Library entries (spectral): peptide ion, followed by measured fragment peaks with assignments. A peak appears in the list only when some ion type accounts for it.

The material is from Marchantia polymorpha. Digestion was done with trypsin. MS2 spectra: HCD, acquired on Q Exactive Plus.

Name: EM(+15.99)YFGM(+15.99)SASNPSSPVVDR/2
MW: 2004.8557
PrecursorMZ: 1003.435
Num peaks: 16
175.119 23 y1
259.074 22 b2-H2O
277.084 26 b2
290.146 12 y2
389.212 12 y3
422.138 23 b3-H2O
440.148 12 b3
585.333 50 y5
626.229 17 b5-H2O
672.375 16 y6
856.449 100 y8
970.492 23 y9
1057.537 44 y10
1128.562 19 y11
1215.582 31 y12
1419.633 22 y14
Certainty: very high

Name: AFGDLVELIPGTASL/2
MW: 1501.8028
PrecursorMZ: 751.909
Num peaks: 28
102.055 13 Imm-E
120.080 22 Imm-F
132.101 10 y1
155.080 9 internal-PG
159.076 7 internal-GT
191.117 7 a2
201.122 7 y2-H2O
211.144 8 internal-IP
215.138 6 internal-EL-CO
219.112 8 b2
219.132 36 y2
238.117 20 internal-PGT-H2O
243.133 15 internal-EL
256.128 17 internal-PGT
276.132 6 b3
320.120 5 internal-FGD
327.163 16 internal-PGTA
342.200 6 internal-LVE
391.158 7 b4
414.194 15 internal-PGTAS
527.278 28 y6-H2O
545.290 100 y6
603.310 6 b6
658.370 13 y7
817.442 6 a8
827.426 6 b8-H2O
845.429 23 b8
958.514 14 b9
Certainty: very high

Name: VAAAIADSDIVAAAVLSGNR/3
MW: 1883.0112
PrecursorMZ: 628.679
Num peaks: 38
115.086 7 internal-AA-CO
143.081 13 internal-AA
143.117 24 a2
171.112 45 b2
175.118 12 y1
185.128 5 internal-AI
185.164 7 internal-IV-CO
201.123 6 internal-LS
213.158 5 internal-IV
214.118 14 internal-AAA
242.149 44 b3
256.164 7 internal-AAI
285.191 14 a4
289.160 5 y2
300.153 5 internal-IAD
313.185 45 b4
327.201 15 internal-AAAI
346.182 56 y3
355.232 9 internal-IVAA
389.128 9 internal-ADSD
416.186 8 y4-NH3
426.270 30 b5
433.214 88 y4
497.309 9 b6
546.297 100 y5
584.812 26 y12-NH3^2
612.326 5 b7
645.365 69 y6
699.365 5 b8
716.402 60 y7
787.439 49 y8
796.374 7 b9-H2O
814.389 45 b9
858.476 58 y9
927.474 45 b10
957.541 23 y10
1026.541 12 b11
1097.574 6 b12
Certainty: very high